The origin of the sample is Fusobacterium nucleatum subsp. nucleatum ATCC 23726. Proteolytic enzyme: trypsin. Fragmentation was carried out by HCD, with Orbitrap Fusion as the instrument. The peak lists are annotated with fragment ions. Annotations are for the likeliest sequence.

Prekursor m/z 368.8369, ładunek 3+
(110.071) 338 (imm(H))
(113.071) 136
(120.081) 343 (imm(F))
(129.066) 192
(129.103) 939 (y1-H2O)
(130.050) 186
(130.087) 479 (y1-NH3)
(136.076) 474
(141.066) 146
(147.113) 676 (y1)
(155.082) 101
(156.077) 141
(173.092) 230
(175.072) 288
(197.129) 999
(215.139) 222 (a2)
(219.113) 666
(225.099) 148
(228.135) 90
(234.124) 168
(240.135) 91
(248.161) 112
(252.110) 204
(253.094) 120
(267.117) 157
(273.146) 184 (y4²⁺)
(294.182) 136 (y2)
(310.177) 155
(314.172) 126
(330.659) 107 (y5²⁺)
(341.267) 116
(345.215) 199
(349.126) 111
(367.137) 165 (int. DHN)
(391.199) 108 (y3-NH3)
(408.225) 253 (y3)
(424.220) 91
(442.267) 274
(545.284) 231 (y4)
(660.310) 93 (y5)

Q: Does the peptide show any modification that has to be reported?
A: No reportable modification.

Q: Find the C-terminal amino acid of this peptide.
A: Lysine (K)

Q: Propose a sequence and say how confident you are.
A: ELDSDHNFK
Match confidence: almost certain
Next best: nothing close

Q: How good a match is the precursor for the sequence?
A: Computed m/z 368.8367, giving +0.5 ppm error.

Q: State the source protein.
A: Cytosol non-specific dipeptidase (DNF10_01745, A0A323U016), residues 85 to 93; the same sequence is also encoded elsewhere (other genes: 2).

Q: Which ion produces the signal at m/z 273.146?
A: For m/z 273.146, the assignment is y4²⁺: the last 4 residues (HNFK), charge 2+.

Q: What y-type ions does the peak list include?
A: y1, y2, y3, y4 and y5.